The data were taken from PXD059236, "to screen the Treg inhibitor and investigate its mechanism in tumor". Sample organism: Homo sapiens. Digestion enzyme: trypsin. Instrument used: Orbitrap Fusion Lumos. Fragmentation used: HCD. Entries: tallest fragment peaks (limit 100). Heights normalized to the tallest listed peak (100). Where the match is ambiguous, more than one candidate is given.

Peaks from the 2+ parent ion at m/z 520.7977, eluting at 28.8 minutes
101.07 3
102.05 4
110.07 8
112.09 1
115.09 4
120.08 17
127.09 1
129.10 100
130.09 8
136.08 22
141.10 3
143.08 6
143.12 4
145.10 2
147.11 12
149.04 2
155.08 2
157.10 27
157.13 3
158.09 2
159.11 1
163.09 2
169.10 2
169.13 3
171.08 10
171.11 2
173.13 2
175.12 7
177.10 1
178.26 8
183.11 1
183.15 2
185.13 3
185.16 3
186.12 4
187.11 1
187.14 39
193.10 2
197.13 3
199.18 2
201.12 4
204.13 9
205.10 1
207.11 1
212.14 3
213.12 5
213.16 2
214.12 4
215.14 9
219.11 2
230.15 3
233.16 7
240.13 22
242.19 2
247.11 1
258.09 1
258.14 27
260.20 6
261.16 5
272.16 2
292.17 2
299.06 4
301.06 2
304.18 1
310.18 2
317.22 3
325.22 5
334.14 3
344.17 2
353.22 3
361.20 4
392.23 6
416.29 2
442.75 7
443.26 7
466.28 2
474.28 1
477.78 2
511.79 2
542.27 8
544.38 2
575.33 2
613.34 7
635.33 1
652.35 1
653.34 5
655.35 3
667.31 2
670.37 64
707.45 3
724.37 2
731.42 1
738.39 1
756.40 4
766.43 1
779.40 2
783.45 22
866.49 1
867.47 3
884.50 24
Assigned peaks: 147.11 = y1 +K; 310.18 = y2 +Y; 466.28 = y3 +R; 613.34 = y4 +F; 670.37 = y5 +G; 783.45 = y6 +L; 392.23 = y6^2; 884.50 = y7 +T; 442.75 = y7^2; 157.10 = b2 +GV; 258.14 = b3 +T; 731.42 = b7; 130.09 = y1-NH3; 292.17 = y2-H2O; 653.34 = y5-NH3; 766.43 = y6-NH3; 866.49 = y7-H2O; 867.47 = y7-NH3; 240.13 = b3-H2O; 353.22 = b4-H2O; 129.10 = a2; 230.15 = a3; 511.79 = precursor-H2O^2; 143.12 = int(LG-CO); 171.11 = int(LG); 173.13 = int(VT-CO); 177.10 = int(GF-CO); 183.11 = int(VT-H2O); 187.14 = int(TL-CO); 197.13 = int(TL-H2O); 201.12 = int(VT); 205.10 = int(GF); 215.14 = int(TL); 272.16 = int(TLG); 304.18 = int(FR); 361.20 = int(GFR); 474.28 = int(LGFR); 112.09 = imm. R-NH3; 120.08 = imm. F; 136.08 = imm. Y; 443.26 = y7^2 13C
Likeliest peptide: GVTLGFRYK (prob. 99%)
Calculated mass: 1039.5815 Da
Precursor mass error: -0.6 ppm
Intensity explained: 71%
Bonds covered: 7 of 8
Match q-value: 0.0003
From protein: Large ribosomal subunit protein uL6 (RPL9, P32969)
Measured neutral mass: 1039.581 Da
Stretches of unproven order: G1-V2